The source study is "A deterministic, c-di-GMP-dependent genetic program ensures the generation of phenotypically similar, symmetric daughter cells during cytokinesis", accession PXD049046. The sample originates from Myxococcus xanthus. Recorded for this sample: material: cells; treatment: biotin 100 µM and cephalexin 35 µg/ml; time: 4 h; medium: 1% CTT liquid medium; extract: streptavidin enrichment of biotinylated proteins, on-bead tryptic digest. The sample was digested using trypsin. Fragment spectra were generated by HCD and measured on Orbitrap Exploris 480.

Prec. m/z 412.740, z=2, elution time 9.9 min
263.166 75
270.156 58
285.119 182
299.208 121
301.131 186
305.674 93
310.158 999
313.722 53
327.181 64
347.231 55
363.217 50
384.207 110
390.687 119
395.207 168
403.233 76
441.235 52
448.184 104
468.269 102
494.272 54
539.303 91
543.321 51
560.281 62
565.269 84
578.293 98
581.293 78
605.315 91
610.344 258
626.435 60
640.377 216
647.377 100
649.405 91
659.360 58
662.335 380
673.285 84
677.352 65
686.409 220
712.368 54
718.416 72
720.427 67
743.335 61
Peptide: TLAAHVGR [highly likely, 90%]
PTMs: none | Molecular formula: C35H61N13O10 | Calculated monoisotopic mass: 823.4664 Da | Backbone bonds with an ion: 4 of 7 | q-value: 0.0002 | Precursor neutral mass: 823.465 Da | Order not fixed by the main ion series: T1-L2, V6-R8
What each peak is: {"y5²⁺": 270.156, "y6²⁺": 305.674, "y4": 468.269, "b5": 494.272, "y5": 539.303, "y6": 610.344}